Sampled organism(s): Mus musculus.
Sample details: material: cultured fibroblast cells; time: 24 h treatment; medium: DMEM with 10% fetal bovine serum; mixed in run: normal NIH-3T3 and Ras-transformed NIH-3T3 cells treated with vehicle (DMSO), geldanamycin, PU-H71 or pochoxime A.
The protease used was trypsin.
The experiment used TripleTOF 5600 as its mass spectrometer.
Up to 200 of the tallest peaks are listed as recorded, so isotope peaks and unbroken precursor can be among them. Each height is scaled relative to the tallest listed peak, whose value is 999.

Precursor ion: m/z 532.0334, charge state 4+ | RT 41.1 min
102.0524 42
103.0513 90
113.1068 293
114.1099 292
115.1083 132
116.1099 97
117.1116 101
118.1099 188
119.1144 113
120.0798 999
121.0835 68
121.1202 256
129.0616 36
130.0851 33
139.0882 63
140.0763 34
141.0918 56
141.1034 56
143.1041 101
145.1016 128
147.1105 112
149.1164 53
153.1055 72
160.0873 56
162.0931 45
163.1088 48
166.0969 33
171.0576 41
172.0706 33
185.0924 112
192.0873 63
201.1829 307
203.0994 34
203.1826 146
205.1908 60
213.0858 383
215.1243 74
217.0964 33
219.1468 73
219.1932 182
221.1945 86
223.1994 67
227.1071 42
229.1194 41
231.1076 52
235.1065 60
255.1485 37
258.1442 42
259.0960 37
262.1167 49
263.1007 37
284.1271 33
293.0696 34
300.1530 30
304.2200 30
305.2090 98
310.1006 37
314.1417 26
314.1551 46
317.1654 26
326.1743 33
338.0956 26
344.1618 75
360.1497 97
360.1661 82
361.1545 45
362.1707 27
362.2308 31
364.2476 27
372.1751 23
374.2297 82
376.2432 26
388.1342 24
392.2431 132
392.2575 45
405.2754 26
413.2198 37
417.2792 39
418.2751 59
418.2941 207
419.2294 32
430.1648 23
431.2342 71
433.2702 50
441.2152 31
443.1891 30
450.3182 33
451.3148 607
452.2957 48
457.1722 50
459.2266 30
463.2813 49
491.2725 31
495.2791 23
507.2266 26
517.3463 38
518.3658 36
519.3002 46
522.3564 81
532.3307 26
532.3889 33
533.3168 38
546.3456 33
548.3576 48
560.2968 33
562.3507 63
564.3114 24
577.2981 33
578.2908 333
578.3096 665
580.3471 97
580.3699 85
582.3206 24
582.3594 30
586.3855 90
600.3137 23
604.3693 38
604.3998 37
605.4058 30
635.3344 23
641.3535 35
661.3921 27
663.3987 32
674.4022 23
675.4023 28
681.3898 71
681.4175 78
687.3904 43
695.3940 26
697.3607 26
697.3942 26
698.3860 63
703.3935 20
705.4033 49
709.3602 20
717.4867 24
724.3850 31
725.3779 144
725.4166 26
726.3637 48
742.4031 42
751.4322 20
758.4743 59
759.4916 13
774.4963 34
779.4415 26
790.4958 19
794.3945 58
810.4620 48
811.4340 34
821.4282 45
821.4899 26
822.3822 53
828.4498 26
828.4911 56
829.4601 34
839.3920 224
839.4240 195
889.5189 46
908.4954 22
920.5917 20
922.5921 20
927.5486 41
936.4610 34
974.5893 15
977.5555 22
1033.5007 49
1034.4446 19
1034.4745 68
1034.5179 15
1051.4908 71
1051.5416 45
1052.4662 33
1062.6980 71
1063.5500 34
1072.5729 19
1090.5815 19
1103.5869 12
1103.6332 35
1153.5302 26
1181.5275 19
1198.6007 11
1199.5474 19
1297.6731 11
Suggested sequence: (itraq8)-SADFNPDFVFTEK(itraq8)
Match confidence: 90%
Modified residues: an iTRAQ 8-plex tag on the N-terminus and an iTRAQ 8-plex tag on K13; Error: +2.6 ppm; Matched intensity: 32%; Cleavages seen: 12 of 12; Residues the ladder does not order: none
Fragment matches:
- 113.1068: tag reporter
- 114.1099: tag reporter
- 115.1083: tag reporter
- 116.1099: tag reporter
- 117.1116: tag reporter
- 118.1099: tag reporter
- 119.1144: tag reporter
- 121.1202: tag reporter
- 362.1707: int. DFV
- 364.2476: a1
- 392.2431: b1
- 451.3148: y1
- 459.2266: int. PDFV
- 463.2813: b2
- 560.2968: b3-H2O
- 562.3507: y2-H2O
- 578.3096: b3
- 580.3699: y2
- 635.3344: y8-NH3(2+)
- 663.3987: y3-H2O
- 681.4175: y3
- 725.3779: b4
- 810.4620: y4-H2O
- 822.3822: b5-NH3
- 828.4911: y4
- 839.4240: b5
- 927.5486: y5
- 936.4610: b6
- 1033.5007: b7-H2O
- 1034.4745: b7-NH3
- 1051.4908: b7
- 1181.5275: b8-NH3